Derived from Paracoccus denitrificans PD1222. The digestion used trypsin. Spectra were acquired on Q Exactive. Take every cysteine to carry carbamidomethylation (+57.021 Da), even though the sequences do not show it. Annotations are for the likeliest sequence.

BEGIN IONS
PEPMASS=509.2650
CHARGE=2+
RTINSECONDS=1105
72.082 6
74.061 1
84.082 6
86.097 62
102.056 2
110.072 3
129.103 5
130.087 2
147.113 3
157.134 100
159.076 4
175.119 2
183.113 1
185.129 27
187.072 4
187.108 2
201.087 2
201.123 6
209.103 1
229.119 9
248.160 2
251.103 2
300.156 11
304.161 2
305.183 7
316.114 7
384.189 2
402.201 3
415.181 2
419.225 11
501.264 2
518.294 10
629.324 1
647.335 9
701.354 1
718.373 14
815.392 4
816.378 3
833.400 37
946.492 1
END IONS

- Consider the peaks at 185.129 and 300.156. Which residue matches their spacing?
  Delta = 115.027; match: aspartate (D) (residue mass 115.027).

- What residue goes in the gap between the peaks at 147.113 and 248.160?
  The residue mass of threonine (T) is 101.048, which matches the gap of 101.047.

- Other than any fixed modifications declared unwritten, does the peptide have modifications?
  No, none to report.

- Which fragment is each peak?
  Imm-V (72.08) | Imm-T (74.06) | Imm-K-NH3 (84.08) | Imm-L/I (86.10) | Imm-E (102.06) | y1-H2O (129.10) | y1-NH3 (130.09) | y1 (147.11) | a2 (157.13) | int(GT) (159.08) | b2 (185.13) | int(DA) (187.07) | int(AE) (201.09) | int(LD-CO) (201.12) | int(LD) (229.12) | y2 (248.16) | b3 (300.16) | y3 (305.18) | int(DAE) (316.11) | y4-NH3 (402.20) | int(DAEV) (415.18) | y4 (419.23) | y5-NH3 (501.26) | y5 (518.29) | y6-H2O (629.32) | y6 (647.34) | y7-NH3 (701.35) | y7 (718.37) | y8-H2O (815.39) | y8-NH3 (816.38) | y8 (833.40) | y9 (946.49)

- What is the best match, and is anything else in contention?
  ALDAEVNGTK, very high

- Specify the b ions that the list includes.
  b2 and b3.

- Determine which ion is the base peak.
  m/z 157.134 is identified as a2, representing the first 2 residues (AL), charge 1+, minus CO.

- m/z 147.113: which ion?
  m/z 147.113: y1, the last residue (K), charge 1+.

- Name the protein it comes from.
  Glutamate--cysteine ligase (Pden_2845, A1B5Y5), residues 377 to 386.